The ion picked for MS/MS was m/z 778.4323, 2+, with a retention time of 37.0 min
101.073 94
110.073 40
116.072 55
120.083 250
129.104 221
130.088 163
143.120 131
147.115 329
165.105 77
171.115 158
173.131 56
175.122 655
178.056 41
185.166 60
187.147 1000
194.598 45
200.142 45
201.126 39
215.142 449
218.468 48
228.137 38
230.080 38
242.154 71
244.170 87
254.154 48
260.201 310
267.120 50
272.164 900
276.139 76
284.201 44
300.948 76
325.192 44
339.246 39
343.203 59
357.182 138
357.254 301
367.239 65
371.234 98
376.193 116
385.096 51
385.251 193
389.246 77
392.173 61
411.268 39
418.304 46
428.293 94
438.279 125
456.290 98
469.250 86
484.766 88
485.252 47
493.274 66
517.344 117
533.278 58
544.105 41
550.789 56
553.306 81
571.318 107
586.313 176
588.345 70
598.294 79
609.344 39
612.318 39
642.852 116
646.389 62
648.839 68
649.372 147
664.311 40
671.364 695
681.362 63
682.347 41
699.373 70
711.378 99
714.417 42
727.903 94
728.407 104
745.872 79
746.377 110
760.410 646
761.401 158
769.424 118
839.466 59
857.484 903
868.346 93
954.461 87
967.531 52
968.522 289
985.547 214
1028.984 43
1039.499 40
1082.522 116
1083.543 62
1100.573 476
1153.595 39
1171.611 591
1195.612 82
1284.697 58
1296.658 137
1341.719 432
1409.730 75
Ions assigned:
101.073  immonium Q
129.104  y1-H2O+
130.088  y1-NH3+
143.120  internal LG-CO
147.115  y1+
171.115  internal LG
187.147  a2+
215.142  b2+
242.154  internal GLA
244.170  a3+
254.154  b3-H2O+
260.201  y2+
272.164  b3+
284.201  internal LGL
357.182  internal GLAD
357.254  a4+
367.239  b4-H2O+
371.234  y3-H2O+
385.251  b4+
389.246  y3+
428.293  a5+
438.279  b5-H2O+
456.290  b5+
469.250  internal PNEK
484.766  y8-NH3++
493.274  y8++
517.344  y4+
550.789  y9++
553.306  b6-H2O+
571.318  b6+
586.313  y10++
598.294  internal PNEKE
642.852  y11++
646.389  y5+
648.839  b12++
671.364  y12++
681.362  b7-H2O+
682.347  b7-NH3+
699.373  b7+
711.378  internal PNEKEI
727.903  y13++
728.407  y13++ 13C
769.424  precursor-H2O++
839.466  y7-H2O+
857.484  y7+
967.531  y8-H2O+
968.522  y8-NH3+
985.547  y8+
1083.543  y9-NH3+
1100.573  y9+
1153.595  y10-H2O+
1171.611  y10+
1284.697  y11+
1296.658  b12+
1341.719  y12+
1409.730  b13+
Top hit: TLGLADQPNEKEIK, near certain, 99%
Elemental formula: C67H114N18O24
Calculated monoisotopic mass: 1554.8253 Da
Error: +15.9 ppm
Explained intensity: 73%
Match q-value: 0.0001
Protein: DsbA family protein (RAK27_08750, A0AAW9JT19)
Organism: Carnobacterium maltaromaticum
Observed mass: 1554.850 Da
Order not fixed by the main ion series: P8-N9

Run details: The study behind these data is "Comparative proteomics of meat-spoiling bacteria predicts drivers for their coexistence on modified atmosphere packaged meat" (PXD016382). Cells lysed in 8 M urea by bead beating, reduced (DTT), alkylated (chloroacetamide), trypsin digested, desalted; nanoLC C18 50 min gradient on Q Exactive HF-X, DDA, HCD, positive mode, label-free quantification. Conditions of this sample: material: bacterial cells; medium: meat simulation medium; time: exponential growth phase. Proteolysis: trypsin. Instrument used: Q Exactive HF-X. Fragmentation used: HCD.